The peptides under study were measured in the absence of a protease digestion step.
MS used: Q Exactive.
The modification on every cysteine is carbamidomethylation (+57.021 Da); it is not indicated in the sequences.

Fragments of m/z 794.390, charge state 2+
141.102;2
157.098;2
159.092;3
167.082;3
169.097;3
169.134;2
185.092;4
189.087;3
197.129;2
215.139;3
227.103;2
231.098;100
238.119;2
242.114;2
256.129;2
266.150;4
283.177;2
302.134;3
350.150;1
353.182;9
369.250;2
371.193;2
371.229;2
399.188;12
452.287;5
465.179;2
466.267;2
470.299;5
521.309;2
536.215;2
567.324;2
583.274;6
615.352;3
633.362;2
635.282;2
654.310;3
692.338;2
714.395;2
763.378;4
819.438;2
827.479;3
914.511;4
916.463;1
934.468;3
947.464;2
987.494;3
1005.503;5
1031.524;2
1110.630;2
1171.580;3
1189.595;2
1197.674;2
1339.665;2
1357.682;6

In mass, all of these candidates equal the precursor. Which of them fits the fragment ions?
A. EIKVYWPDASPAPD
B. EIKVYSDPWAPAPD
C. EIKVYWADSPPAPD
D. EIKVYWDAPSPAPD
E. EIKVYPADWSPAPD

Best fit: D

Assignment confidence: very high
Ion assignments:
| m/z | ion |
|---|---|
| 231.098 | y2 |
| 399.188 | y4 |
| 353.182 | internal APSP |
| 1357.682 | b12 |
| 583.274 | y6 |
| 1005.503 | b8 |
| 452.287 | b4-H2O |
| 470.299 | b4 |
| 185.092 | internal PS |
| 266.150 | internal PAP |
| 934.468 | b7 |
| 654.310 | y7 |
| 1171.580 | b10-H2O |
| 987.494 | b8-H2O |
| 302.134 | y3 |
| 169.097 | internal AP |
| 215.139 | a2 |
| 159.092 | imm W |
| 615.352 | b5-H2O |
| 167.082 | internal PS-H2O |
| 633.362 | b5 |
| 157.098 | internal PS-CO |
| 1189.595 | b10 |
| 819.438 | b6 |
| 1339.665 | b12-H2O |
| 536.215 | internal YWDA |
| 371.229 | b3 |
| 256.129 | internal APS |
| 141.102 | internal AP-CO |
| 465.179 | internal YWD |
| 238.119 | internal APS-H2O |
| 916.463 | b7-H2O |
| 350.150 | internal YW |